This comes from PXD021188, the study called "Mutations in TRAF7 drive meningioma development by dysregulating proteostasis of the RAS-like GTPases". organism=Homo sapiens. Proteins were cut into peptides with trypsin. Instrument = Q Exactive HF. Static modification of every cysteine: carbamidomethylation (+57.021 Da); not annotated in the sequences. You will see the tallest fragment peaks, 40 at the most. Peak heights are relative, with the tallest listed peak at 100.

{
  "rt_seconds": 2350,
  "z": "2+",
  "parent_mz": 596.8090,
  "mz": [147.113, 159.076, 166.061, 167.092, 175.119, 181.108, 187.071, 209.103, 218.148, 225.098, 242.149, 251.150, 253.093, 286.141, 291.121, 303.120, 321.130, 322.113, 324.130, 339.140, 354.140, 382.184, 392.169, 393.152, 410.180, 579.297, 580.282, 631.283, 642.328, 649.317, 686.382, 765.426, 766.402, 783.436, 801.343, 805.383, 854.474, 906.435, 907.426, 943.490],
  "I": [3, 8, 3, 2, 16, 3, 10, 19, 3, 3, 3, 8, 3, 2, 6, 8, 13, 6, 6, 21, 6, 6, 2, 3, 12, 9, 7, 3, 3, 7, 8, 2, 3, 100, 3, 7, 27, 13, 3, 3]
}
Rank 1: NSHAPPAETIR
Certainty: very likely, 90%
Theoretical neutral mass: 1191.5996 Da
Mass error: +3.2 ppm
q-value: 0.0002
Protein's organism: Homo sapiens
Observed mass: 1191.603 Da
Ion assignments: y7 (783.436), y8 (854.474), b3 (339.140), int HA (209.103), y1 (175.119), b3-H2O (321.130), b4 (410.180), y6 (686.382), b3-NH3 (322.113), a4 (382.184), int HA-CO (181.108), b4-NH3 (393.152), int SH (225.098), y7-NH3 (766.402), b4-H2O (392.169), y7-H2O (765.426)